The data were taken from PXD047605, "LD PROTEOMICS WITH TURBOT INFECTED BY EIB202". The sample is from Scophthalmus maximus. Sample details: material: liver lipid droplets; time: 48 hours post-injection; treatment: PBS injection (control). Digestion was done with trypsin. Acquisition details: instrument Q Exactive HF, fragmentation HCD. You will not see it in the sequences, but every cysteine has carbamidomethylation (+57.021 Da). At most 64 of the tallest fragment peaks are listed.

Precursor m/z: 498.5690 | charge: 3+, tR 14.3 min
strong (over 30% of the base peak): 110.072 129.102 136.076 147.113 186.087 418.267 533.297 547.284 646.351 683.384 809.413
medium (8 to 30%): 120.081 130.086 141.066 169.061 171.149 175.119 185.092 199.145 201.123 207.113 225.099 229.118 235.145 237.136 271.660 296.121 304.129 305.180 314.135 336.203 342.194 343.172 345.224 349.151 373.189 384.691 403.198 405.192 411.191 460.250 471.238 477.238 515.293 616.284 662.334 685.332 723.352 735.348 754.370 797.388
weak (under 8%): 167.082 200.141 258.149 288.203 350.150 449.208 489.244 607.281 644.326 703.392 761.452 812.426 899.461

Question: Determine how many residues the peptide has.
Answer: The peptide is 13 residues long.

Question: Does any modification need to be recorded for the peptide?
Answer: Yes - oxidation on M7.

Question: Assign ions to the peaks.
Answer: y1 (147.113) | y3 (305.180) | y4 (418.267) | y5 (533.297) | y6 (662.334) | y7(2+) (405.192) | b2 (199.145) | b3 (336.203) | b6 (685.332) | b6(2+) (343.172) | y1-H2O (129.102) | y1-NH3 (130.086) | y4-NH3(2+) (201.123) | y5-H2O (515.293) | y5-H2O(2+) (258.149) | y6-H2O (644.326) | y7-CH4SO(2+) (373.189) | a2 (171.149) | precursor-CH4SO(3+) (477.238) | internal VHSF (471.238) | Imm-H (110.072) | Imm-F (120.081)

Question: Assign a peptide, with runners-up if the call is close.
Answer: VVHSFDM[+15.9949]EDIGTK - almost certain

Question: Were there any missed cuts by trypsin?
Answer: No.